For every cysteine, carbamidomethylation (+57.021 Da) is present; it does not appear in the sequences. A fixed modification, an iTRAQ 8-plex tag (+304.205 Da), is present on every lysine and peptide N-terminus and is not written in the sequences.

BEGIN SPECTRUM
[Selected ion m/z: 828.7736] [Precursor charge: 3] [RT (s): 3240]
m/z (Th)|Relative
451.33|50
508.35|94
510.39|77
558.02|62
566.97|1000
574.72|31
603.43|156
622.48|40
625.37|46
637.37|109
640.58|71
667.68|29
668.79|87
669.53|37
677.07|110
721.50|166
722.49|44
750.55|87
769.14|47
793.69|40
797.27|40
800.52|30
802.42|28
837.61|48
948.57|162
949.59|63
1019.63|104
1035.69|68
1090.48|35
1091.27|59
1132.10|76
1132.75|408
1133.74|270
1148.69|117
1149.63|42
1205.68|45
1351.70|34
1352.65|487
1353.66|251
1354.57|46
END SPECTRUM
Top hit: SETVVQAEGM[+15.9949]PPTSLEGK (almost certain)
Modifications: oxidation on M10 | Precursor error: -2.0 ppm | Matched intensity: 86% | Neutral mass: 2483.299 Da | Order not shown by the fragments: S1-T3, V5-Q6, P12-T13
Fragment matches: 451.33 is y1; 508.35 is y2; 566.97 is y8^2; 603.43 is b9^2; 622.48 is b3; 637.37 is y3; 640.58 is y9^2; 668.79 is y10^2; 677.07 is b10^2; 721.50 is b4; 722.49 is b4+i; 750.55 is y4; 769.14 is y12^2; 837.61 is y5; 948.57 is b6; 949.59 is b6+i; 1019.63 is b7; 1035.69 is y7; 1132.75 is y8; 1133.74 is y8+i; 1148.69 is b8; 1149.63 is b8+i; 1205.68 is b9; 1352.65 is b10; 1353.66 is b10+i

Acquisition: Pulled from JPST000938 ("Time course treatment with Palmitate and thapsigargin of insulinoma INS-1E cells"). The sample was taken from Rattus rattus. Experimental condition: material: INS-1E insulinoma cells; strain: INS-1E. Digestion was done with trypsin. Mass spectrometer LTQ Orbitrap Velos, fragmentation CID. Fragment m/z values are accurate only to about 0.5.